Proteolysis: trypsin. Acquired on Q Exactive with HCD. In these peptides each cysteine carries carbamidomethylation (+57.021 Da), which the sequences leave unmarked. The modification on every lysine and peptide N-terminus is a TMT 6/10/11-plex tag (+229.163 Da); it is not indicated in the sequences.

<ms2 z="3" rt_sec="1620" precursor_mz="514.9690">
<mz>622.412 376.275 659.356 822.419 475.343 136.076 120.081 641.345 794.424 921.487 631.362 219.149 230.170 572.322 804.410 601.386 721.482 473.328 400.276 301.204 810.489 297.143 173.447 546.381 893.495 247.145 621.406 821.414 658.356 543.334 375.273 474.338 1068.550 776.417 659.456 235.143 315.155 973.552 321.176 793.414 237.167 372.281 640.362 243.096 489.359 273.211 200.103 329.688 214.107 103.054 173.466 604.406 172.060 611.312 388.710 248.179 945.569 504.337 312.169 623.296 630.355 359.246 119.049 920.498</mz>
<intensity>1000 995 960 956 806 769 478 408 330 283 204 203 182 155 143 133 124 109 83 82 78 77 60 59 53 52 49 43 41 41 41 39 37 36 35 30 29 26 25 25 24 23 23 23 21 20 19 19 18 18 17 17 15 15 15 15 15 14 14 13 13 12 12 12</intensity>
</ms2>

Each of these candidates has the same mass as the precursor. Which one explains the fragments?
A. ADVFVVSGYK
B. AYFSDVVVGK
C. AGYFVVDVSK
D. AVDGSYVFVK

(D)

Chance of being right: 0.99
Ion assignments:
120.08,immonium F
136.08,immonium Y
219.15,internal-VF-CO
230.17,whole tag
247.15,internal-VF
273.21,a1
301.20,b1
359.25,y1-NH3
372.28,a2
376.28,y1
400.28,b2
475.34,y2
572.32,b4
622.41,y3
631.36,a5
641.35,b5-H2O
659.36,b5
721.48,y4
794.42,a6
804.41,b6-H2O
822.42,b6
893.50,a7
921.49,b7
1068.55,b8